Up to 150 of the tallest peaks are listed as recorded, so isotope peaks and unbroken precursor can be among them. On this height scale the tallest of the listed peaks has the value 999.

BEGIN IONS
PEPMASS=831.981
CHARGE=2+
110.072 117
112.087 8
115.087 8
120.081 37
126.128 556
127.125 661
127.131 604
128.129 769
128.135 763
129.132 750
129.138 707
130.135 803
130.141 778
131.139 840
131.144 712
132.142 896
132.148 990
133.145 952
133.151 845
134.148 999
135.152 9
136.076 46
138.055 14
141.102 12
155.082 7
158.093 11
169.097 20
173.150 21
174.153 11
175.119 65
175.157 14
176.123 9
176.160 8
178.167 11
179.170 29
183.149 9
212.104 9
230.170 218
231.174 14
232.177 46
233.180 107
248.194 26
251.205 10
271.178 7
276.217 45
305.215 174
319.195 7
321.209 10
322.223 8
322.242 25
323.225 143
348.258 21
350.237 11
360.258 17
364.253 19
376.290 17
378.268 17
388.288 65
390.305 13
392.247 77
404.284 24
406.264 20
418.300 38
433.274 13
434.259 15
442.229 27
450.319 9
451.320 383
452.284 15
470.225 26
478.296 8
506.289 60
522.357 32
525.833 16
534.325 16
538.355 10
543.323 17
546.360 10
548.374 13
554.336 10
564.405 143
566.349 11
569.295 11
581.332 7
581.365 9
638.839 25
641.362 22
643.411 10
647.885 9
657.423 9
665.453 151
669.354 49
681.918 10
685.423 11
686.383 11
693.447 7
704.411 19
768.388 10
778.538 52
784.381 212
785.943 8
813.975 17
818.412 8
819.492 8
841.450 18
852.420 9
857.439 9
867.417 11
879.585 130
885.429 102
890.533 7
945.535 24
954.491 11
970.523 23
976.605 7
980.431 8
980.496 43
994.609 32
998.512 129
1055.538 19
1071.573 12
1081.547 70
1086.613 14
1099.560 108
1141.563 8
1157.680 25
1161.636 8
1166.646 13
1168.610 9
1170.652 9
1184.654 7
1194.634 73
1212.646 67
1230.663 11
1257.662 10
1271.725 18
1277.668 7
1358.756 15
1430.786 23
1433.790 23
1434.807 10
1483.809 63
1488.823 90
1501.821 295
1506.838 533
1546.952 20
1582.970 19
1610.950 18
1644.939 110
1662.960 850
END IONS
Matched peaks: 126.128 [reporter], 127.125 [reporter], 127.131 [reporter], 128.129 [reporter], 128.135 [reporter], 129.132 [reporter], 129.138 [reporter], 130.135 [reporter], 130.141 [reporter], 131.139 [reporter], 131.144 [reporter], 132.142 [reporter], 132.148 [reporter], 133.145 [reporter], 133.151 [reporter], 134.148 [reporter], 135.152 [reporter], 136.076 [immonium Y], 305.215 [whole tag], 364.253 [a1], 392.247 [b1], 451.320 [y1], 478.296 [a2], 506.289 [b2], 564.405 [y2], 641.362 [a3], 665.453 [y3], 669.354 [b3], 778.538 [y4], 784.381 [b4], 857.439 [a5], 867.417 [b5-H2O], 879.585 [y5], 885.429 [b5], 970.523 [a6], 976.605 [y6-H2O], 980.496 [b6-H2O], 994.609 [y6], 998.512 [b6], 1081.547 [b7-H2O], 1099.560 [b7], 1157.680 [y7], 1184.654 [a8], 1194.634 [b8-H2O], 1212.646 [b8], 1271.725 [y8], 1662.960 [precursor]
Candidates: {"(+304.21)-SNYDTLTLK(+304.21)": "99%"}
Chemical formula: C62[13C]14H125N13[15N]4O23
Backbone bonds with an ion: 8 of 8
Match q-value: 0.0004
From protein: UPF0668 protein C10orf76 homolog (ARMH3, A0A9F3QSA3)
Measured neutral mass: 1661.947 Da
Residues the ladder does not order: none

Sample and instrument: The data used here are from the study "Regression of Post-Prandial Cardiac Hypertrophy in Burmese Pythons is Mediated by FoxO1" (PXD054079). The analysed material came from Python bivittatus. Sample details: material: heart ventricle tissue; mixed: pooled feeding timepoints (TMT multiplex). The protease used was trypsin. Spectra from Q Exactive HF-X. The peak lists were processed by MaxQuant, which moves fragments of known charge to their 1+ m/z.